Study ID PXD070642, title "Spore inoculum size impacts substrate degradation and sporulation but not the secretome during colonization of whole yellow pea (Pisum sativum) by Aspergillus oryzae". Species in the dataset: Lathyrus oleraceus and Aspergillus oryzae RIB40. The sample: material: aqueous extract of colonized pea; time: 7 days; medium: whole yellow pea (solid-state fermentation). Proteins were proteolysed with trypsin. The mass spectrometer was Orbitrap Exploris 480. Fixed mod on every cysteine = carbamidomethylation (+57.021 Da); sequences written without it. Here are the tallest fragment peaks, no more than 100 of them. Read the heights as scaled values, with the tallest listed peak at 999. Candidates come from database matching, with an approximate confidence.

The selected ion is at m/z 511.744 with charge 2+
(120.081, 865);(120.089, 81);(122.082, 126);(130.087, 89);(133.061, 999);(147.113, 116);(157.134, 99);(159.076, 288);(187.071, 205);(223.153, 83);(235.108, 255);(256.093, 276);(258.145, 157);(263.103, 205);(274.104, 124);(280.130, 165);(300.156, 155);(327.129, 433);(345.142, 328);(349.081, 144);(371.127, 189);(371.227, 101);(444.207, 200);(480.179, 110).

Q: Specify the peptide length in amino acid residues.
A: A total of 10 residues.

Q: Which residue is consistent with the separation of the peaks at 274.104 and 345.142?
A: Delta = 71.038; match: alanine (A) (residue mass 71.037).

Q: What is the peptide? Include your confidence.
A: DASAVLADFN [99%]

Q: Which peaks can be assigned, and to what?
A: [(120.081, "immonium F"), (133.061, "y1"), (159.076, "a2"), (187.071, "b2"), (256.093, "b3-H2O"), (258.145, "int. SAV"), (263.103, "y2-NH3"), (274.104, "b3"), (280.130, "y2"), (300.156, "int. LAD"), (327.129, "b4-H2O"), (345.142, "b4"), (371.227, "int. SAVL"), (444.207, "b5")]

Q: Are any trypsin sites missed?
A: None present.